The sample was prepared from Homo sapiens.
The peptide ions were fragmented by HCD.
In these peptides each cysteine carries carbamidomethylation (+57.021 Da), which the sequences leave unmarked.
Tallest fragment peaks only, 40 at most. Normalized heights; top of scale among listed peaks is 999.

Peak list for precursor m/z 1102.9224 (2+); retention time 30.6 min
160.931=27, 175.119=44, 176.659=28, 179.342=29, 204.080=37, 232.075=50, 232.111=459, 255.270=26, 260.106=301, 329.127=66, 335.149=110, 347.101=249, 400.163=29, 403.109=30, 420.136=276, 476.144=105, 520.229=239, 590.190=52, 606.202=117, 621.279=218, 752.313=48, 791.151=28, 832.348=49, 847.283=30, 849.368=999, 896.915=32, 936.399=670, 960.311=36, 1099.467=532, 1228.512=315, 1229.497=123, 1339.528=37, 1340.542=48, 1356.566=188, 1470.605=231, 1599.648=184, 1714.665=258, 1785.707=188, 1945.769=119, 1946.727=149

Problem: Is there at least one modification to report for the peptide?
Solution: Negative.

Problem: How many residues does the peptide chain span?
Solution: Length: 18 residues.

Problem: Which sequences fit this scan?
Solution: {"CVCADENQEYSPMTGQCR": "99%"}

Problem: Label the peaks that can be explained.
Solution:
849.368 → y(7)
936.399 → y(8)
1099.467 → y(9)
232.111 → a(2)
1228.512 → y(10)
260.106 → b(2)
420.136 → b(3)
1714.665 → y(14)
347.101 → internal CAD
520.229 → y(4)
1470.605 → y(12)
621.279 → y(5)
1356.566 → y(11)
1785.707 → y(15)
1599.648 → y(13)
606.202 → b(5)
335.149 → y(2)
476.144 → internal CADE
232.075 → internal CA
832.348 → y(7)-NH3
1340.542 → y(11)-NH3 isotope
752.313 → y(6)
175.119 → y(1)
1339.528 → y(11)-NH3
204.080 → internal CA-CO
960.311 → b(8)-NH3